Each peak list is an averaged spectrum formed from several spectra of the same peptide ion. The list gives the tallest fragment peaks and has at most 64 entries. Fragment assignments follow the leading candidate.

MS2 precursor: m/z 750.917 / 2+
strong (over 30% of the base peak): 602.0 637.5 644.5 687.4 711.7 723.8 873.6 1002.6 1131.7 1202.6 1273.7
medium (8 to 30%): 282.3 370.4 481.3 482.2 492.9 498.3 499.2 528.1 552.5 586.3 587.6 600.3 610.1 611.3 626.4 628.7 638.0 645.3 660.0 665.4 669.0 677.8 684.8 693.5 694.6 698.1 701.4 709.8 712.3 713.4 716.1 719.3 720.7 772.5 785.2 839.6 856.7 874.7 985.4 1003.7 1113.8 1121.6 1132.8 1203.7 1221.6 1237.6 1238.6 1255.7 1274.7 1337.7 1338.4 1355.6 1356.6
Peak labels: {"b5-H2O+": 481.3, "b5-NH3+": 482.2, "b5+": 499.2, "a6+": 600.3, "y11++": 602.0, "y6-H2O+": 626.4, "y12++": 637.5, "y6+": 644.5, "a7+": 701.4, "b7-NH3+": 712.3, "b7-NH3+ 13C": 713.4, "y7+": 772.5, "y8+": 873.6, "y8+ 13C": 874.7, "y9+": 1002.6, "y9+ 13C": 1003.7, "y10+": 1131.7, "y10+ 13C": 1132.8, "y11+": 1202.6, "y11+ 13C": 1203.7, "b12-H2O+": 1237.6, "b12-NH3+": 1238.6, "b12+": 1255.7, "y12+": 1273.7, "y12+ 13C": 1274.7, "b13-NH3+": 1337.7}
What it could be: {"QVAAEETKPTTVVK": "very strong"}
Molecular formula: C65H113N17O23; Explained intensity: 55%; Backbone bonds with an ion: 8 of 13; Protein match: LETM1 domain-containing protein mdm28, mitochondrial (mdm28, O13920); Stretches of unproven order: Q1-V2, P9-V12, V13-K14

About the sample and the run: The specimen is from Schizosaccharomyces pombe. Fragmentation used: CID. Expect fragment mass errors of up to 0.5 m/z.